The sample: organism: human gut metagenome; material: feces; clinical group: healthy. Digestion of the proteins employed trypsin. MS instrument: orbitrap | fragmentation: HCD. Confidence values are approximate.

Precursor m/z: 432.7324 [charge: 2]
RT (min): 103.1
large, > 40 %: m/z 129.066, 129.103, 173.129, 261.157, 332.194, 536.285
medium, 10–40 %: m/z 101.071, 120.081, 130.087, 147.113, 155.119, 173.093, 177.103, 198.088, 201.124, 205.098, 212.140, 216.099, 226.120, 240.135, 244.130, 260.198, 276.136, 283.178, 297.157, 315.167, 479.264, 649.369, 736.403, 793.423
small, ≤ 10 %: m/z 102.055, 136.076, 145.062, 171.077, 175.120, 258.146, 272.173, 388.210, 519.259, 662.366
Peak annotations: [(536.285, "y5"), (129.103, "y1-H2O"), (173.129, "internal SL-CO"), (261.157, "y2"), (129.066, "b2"), (332.194, "y3"), (147.113, "y1"), (216.099, "b3"), (205.098, "internal GF"), (120.081, "imm F"), (101.071, "a2"), (244.130, "y2-NH3"), (177.103, "internal GF-CO"), (198.088, "b3-H2O"), (649.369, "y6"), (276.136, "internal GFA"), (479.264, "y4"), (793.423, "y8"), (315.167, "y3-NH3"), (130.087, "y1-NH3"), (736.403, "y7"), (201.124, "internal SL"), (240.135, "y4++"), (258.146, "internal GSL"), (388.210, "y8-H2O++"), (519.259, "y5-NH3"), (145.062, "internal GS")]
Sequence: AGSLGFANK
Assignment confidence: 0.99
Competing matches: none in contention
Modified residues: none
Formula: C38H61N11O12
Precursor mass error: +0.2 ppm
Bond coverage: 8 of 8
Observed mass: 863.450 Da